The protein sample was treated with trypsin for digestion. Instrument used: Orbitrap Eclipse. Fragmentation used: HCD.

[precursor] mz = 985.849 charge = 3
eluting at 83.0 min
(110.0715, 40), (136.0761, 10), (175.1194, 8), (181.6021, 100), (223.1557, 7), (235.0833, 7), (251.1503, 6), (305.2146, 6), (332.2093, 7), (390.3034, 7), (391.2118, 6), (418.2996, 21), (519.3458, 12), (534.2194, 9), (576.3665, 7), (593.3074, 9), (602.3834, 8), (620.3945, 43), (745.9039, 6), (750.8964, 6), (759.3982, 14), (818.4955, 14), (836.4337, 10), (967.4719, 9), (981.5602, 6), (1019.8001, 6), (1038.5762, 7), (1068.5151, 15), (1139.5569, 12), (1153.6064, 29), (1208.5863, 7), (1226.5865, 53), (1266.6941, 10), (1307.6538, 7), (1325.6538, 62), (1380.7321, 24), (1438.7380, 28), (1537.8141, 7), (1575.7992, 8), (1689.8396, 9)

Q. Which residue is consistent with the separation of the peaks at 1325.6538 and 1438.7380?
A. With a residue mass of 113.0841, leucine or isoleucine (L/I) matches the gap of 113.0842.

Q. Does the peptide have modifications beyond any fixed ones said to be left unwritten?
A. Yes. The peptide carries the following: a TMTpro tag on the N-terminus and oxidation on M17.

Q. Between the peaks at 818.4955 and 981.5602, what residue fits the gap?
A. A difference of 163.0647 is observed; it matches tyrosine (Y), residue mass 163.0633.

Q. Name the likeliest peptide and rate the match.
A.
* (tmtpro)-LTTPTYGDLNHLVSATM(ox)SGVTTSLR 90%

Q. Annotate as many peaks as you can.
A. 110.0715 immonium H; 136.0761 immonium Y; 175.1194 y1; 223.1557 HL-CO internal; 251.1503 HL internal; 305.2146 tag ion; 390.3034 a1; 418.2996 b1; 519.3458 b2; 534.2194 PTYGD internal; 602.3834 b3-H2O; 620.3945 b3; 750.8964 b11-NH3^2; 759.3982 b11^2; 818.4955 b5; 836.4337 y16-H2O^2; 967.4719 y9; 981.5602 b6; 1038.5762 b7; 1068.5151 y10; 1139.5569 y11; 1153.6064 b8; 1208.5863 y12-H2O; 1226.5865 y12; 1266.6941 b9; 1307.6538 y13-H2O; 1325.6538 y13; 1380.7321 b10; 1438.7380 y14; 1575.7992 y15; 1689.8396 y16